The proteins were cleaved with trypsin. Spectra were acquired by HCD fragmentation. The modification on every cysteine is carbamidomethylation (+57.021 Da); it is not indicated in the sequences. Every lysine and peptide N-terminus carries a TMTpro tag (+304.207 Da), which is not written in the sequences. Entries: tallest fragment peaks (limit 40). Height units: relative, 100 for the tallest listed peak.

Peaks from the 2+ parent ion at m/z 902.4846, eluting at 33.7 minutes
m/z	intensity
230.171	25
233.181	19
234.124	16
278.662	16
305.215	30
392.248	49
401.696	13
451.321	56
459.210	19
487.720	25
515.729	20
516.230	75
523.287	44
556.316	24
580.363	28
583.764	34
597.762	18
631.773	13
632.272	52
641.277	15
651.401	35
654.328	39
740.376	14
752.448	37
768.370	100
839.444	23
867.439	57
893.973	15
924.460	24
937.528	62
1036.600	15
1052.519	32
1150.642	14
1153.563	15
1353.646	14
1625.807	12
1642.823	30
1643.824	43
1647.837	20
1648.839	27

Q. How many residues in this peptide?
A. 11 residues.

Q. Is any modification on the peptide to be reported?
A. No, nothing to report.

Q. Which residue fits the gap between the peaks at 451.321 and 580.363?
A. The gap equals 129.042 and corresponds to glutamate (E), which has a residue mass of 129.043.

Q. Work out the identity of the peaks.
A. 451.32 -> y1 +K, 580.36 -> y2 +E, 651.40 -> y3 +A, 752.45 -> y4 +T, 937.53 -> y6 +GQ, 1036.60 -> y7 +V, 1150.64 -> y8 +N, 392.25 -> b1 +S, 523.29 -> b2 +M, 654.33 -> b3 +M, 768.37 -> b4 +N, 867.44 -> b5 +V, 924.46 -> b6 +G, 1052.52 -> b7 +Q, 1153.56 -> b8 +T, 1353.65 -> b10 +AE, 740.38 -> a4, 839.44 -> a5, 893.97 -> precursor-NH3^2, 305.22 -> cleaved tag

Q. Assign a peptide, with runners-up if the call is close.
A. SMMNVGQTAEK
How sure: 99%

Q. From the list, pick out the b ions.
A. b1, b2, b3, b4, b5, b6, b7, b8 and b10.

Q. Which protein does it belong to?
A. Nucleus accumbens-associated protein 1 (NACC1, Q96RE7), residues 308 to 318.

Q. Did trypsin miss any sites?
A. Zero missed sites.

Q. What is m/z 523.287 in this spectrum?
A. The ion b2 gives the peak at m/z 523.287; it corresponds to the first 2 residues (SM), charge 1+.